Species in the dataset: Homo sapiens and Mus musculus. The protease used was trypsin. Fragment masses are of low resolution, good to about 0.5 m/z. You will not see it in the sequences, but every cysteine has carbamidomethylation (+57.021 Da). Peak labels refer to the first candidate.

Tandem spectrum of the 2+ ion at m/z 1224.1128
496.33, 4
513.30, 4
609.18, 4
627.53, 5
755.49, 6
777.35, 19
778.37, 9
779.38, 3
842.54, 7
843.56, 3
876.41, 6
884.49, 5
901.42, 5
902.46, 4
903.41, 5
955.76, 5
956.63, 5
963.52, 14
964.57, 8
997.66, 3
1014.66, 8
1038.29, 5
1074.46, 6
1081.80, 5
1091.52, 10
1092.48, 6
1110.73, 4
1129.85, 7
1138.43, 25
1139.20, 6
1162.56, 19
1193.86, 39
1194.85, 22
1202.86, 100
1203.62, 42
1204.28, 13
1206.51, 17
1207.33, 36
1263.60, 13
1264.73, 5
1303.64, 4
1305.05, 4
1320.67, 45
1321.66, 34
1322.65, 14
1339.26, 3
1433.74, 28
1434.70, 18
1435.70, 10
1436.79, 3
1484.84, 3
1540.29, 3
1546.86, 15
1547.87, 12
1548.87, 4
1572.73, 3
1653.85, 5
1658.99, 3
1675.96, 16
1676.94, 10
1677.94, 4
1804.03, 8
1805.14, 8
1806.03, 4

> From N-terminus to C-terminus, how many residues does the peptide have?
A total of 23 residues.

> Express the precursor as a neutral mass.
2446.211 Da, which is the difference m/z − 1.00728 multiplied by 2.

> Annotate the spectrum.
777.35 = y7; 876.41 = y8 +V; 963.52 = y9 +S; 1091.52 = y10 +Q; 1162.56 = y11 +A; 1263.60 = y12 +T; 1320.67 = y13 +G; 1433.74 = y14 +L; 1546.86 = y15 +I; 1675.96 = y16 +E; 1804.03 = y17 +K; 1038.29 = y20++ +GTI; 1081.80 = y21++ +S; 1138.43 = y22++ +L; 901.42 = b8; 1014.66 = b9 +I; 1484.84 = b14; 1074.46 = y10-NH3; 1303.64 = y13-NH3; 513.30 = b5-H2O; 755.49 = b7-NH3; 884.49 = b8-NH3; 997.66 = b9-NH3; 1110.73 = b10-NH3; 1653.85 = b16-NH3; 778.37 = y7 M+1; 964.57 = y9 M+1; 1092.48 = y10 M+1; 1264.73 = y12 M+1; 1321.66 = y13 M+1; 1434.70 = y14 M+1; 1547.87 = y15 M+1; 1676.94 = y16 M+1; 1805.14 = y17 M+1

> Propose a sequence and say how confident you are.
[+43.0058]-ELSGTIKEILGTAQSVGCNVDGR
Chance of being right: 0.90
Runners-up: none